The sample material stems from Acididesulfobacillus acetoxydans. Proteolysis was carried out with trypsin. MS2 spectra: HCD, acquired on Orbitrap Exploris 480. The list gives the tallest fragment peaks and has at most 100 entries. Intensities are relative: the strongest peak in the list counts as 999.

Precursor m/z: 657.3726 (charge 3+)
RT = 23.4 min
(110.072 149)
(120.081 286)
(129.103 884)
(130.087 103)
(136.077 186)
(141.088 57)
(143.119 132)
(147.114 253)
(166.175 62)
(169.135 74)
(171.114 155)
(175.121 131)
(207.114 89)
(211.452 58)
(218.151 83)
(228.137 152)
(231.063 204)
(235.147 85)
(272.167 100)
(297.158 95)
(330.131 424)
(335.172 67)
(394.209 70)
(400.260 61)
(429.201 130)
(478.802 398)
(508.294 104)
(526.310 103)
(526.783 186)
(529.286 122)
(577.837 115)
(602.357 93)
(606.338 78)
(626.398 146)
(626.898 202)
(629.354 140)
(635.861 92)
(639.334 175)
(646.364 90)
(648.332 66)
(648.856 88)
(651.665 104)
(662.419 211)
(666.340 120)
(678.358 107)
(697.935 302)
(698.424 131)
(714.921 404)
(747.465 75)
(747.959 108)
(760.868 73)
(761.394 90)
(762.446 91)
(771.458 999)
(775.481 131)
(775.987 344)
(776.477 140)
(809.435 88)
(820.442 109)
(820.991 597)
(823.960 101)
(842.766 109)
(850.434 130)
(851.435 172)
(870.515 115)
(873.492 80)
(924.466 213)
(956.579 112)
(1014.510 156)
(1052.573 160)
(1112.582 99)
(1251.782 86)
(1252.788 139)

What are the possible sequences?
1. DDVVLTQKDVRELQLAK (confidence 99%)

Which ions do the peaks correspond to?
{"y13²⁺": 771.458, "y1-H2O": 129.103, "y14²⁺": 820.991, "b3": 330.131, "y12²⁺": 714.921, "y8²⁺": 478.802, "y1": 147.114, "b2": 231.063, "b9": 1014.510, "b4": 429.201, "b14²⁺": 820.442, "y1-NH3": 130.087, "y13-H2O²⁺": 762.446, "y2": 218.151}